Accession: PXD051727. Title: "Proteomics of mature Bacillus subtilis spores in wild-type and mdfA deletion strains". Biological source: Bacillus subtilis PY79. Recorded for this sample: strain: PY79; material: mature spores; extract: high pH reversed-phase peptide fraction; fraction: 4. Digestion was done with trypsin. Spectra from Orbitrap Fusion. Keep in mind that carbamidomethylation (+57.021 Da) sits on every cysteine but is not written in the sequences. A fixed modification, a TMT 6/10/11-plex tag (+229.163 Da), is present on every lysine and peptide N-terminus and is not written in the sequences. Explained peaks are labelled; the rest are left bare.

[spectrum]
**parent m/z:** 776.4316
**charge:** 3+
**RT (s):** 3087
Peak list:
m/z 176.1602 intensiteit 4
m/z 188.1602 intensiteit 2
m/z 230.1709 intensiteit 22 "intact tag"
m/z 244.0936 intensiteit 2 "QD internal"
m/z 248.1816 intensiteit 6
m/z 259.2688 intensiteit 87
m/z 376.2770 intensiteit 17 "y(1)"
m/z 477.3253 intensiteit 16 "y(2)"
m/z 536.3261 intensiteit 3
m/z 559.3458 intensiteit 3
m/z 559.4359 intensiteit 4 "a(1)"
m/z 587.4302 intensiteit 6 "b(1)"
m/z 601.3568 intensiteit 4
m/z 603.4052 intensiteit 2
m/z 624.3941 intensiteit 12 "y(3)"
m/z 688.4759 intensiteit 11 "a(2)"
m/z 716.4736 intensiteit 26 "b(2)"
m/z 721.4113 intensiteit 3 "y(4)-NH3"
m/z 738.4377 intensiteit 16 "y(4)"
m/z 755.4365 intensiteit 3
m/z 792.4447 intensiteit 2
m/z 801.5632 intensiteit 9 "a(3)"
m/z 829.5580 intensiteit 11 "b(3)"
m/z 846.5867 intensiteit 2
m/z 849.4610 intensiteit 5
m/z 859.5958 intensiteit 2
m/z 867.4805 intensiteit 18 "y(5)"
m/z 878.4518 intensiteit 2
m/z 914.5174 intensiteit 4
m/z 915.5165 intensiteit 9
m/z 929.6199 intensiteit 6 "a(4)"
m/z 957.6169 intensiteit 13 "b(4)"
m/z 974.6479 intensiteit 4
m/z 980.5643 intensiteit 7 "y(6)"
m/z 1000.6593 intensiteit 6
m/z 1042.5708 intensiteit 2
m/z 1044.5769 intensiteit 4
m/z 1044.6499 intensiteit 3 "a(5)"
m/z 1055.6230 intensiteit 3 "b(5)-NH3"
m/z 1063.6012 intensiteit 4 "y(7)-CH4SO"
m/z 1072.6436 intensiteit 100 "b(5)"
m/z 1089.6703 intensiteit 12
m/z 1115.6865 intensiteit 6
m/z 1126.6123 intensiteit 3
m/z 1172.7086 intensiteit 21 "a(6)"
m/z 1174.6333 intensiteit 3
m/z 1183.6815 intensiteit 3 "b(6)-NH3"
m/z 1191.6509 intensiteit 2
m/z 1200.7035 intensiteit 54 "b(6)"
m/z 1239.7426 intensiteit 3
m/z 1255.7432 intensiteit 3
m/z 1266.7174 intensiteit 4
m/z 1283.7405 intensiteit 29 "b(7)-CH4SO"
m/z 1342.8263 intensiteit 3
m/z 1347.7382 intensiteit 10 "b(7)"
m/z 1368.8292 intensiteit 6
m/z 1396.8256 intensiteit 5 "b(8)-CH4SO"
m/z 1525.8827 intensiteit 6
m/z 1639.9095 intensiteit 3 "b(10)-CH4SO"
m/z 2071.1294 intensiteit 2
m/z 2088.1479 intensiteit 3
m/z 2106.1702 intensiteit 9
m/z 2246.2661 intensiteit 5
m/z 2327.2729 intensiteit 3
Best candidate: KEIQDQM[+15.9949]IENFTK (confidence 0.99)
Molecular formula: C94[13C]12H174N21[15N]3O31S | Theoretical neutral mass: 2326.2811 Da | Intensity explained: 66% | From protein: Catalase X (katX, P94377) | Location: 488-500 | Species: Bacillus subtilis | Residues the ladder does not order: none